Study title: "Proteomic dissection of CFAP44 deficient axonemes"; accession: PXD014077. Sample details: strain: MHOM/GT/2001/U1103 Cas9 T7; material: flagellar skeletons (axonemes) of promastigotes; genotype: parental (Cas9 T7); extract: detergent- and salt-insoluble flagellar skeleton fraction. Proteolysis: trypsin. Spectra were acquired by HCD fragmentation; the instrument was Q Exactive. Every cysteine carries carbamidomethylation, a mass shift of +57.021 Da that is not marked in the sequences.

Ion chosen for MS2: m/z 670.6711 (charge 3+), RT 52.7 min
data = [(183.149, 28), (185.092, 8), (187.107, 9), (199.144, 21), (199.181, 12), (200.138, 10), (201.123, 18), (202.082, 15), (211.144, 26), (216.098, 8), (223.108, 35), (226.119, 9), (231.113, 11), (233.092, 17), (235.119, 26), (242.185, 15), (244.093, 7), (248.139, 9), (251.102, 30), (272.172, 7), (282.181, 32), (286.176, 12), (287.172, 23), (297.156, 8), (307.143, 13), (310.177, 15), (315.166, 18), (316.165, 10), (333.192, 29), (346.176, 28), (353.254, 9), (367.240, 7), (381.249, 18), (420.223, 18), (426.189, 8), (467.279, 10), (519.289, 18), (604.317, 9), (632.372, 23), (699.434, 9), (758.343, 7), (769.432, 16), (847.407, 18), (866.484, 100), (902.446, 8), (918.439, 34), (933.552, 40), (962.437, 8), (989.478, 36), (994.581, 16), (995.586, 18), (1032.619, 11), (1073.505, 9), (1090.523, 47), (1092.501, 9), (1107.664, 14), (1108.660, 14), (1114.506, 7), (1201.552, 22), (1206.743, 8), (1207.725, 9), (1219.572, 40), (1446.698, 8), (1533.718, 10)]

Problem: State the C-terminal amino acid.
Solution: Lysine (K).

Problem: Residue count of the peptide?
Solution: Residues: 18.

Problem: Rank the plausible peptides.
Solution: YSILSGGIETAANERDWK - 99%

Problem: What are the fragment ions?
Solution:
m/z 333.192: y2
m/z 604.317: y4
m/z 847.407: y6
m/z 918.439: y7
m/z 989.478: y8
m/z 1090.523: y9
m/z 1219.572: y10
m/z 1446.698: y13
m/z 1533.718: y14
m/z 251.102: b2
m/z 316.165: y2-17
m/z 216.098: y3-17(2+)
m/z 1073.505: y9-17
m/z 1201.552: y10-18
m/z 233.092: b2-18
m/z 346.176: b3-18
m/z 902.446: b9-18
m/z 223.108: a2
m/z 202.082: internal SGG
m/z 315.166: internal LSGG